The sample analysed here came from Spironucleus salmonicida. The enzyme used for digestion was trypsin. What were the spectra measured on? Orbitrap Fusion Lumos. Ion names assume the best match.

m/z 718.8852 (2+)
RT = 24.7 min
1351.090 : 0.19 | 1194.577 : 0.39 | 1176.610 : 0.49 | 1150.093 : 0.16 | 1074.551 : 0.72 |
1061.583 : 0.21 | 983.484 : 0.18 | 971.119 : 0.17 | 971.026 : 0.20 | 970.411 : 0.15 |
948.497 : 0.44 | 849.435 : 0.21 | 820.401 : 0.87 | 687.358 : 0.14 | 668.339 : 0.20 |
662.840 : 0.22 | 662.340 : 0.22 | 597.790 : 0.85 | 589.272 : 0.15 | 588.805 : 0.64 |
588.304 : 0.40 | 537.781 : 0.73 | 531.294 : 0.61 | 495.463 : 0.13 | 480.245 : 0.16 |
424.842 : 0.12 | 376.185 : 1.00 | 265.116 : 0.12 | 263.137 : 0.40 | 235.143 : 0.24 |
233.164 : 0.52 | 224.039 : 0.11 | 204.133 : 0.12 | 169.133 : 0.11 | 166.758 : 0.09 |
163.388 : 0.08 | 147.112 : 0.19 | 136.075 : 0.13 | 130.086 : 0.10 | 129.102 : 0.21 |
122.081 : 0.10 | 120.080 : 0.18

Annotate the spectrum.
mz,ion
147.11,y1 +K
820.40,y7
948.50,y8 +K
1061.58,y9 +L
531.29,y9²⁺
1176.61,y10 +D
588.81,y10²⁺
662.34,y11²⁺ +F
376.19,b3 +LFD
129.10,y1-H2O
130.09,y1-NH3
687.36,y6-H2O
233.16,a2
120.08,F immonium
662.84,y11²⁺ 13C

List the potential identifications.
LFDLKDQESTLK
Confidence: very strong, 99%
Lower-ranked matches: nothing close